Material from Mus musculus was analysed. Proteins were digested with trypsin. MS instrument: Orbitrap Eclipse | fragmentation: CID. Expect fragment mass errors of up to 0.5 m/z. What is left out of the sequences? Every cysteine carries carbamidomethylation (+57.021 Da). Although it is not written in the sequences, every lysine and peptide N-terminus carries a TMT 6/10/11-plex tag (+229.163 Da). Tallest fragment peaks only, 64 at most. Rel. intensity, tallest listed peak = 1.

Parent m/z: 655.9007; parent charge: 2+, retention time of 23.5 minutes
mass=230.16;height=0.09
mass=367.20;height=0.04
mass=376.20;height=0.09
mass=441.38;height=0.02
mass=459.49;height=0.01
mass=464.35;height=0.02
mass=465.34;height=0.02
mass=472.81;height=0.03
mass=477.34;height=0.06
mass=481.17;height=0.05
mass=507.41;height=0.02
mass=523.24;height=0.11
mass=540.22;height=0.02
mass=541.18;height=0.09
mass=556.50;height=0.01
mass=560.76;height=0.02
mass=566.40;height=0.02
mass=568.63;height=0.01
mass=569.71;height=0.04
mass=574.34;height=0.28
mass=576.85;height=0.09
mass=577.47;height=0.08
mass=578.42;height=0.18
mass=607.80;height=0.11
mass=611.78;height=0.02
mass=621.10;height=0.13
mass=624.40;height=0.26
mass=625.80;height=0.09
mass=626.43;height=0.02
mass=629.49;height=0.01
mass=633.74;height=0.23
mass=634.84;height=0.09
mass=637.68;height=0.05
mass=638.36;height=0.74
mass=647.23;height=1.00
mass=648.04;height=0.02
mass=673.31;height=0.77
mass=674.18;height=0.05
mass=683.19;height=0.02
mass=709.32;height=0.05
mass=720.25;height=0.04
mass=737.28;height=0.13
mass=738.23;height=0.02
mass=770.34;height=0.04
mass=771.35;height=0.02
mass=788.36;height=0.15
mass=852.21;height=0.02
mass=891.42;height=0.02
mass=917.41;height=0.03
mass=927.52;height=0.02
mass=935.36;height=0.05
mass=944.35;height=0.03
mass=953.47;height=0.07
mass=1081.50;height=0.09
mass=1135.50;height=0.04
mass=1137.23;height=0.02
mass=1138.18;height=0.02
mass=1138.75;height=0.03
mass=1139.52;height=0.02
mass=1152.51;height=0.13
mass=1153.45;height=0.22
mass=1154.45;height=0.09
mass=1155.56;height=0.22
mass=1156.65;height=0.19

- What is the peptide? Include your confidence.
  * HRDVPTK	0.99

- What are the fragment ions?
  y1+ = 376.20, y2+ = 477.34, y3+ = 574.34, y4+ = 673.31, y5+ = 788.36, y6+ = 944.35, y6++ = 472.81, b1+ = 367.20, b2+ = 523.24, b3+ = 638.36, b4+ = 737.28, b6+ = 935.36, y5-H2O+ = 770.34, b3-NH3+ = 621.10, b4-NH3+ = 720.25, b6-H2O+ = 917.41, a4+ = 709.32, precursor-H2O++ = 647.23, y4+ isotope = 674.18, b4+ isotope = 738.23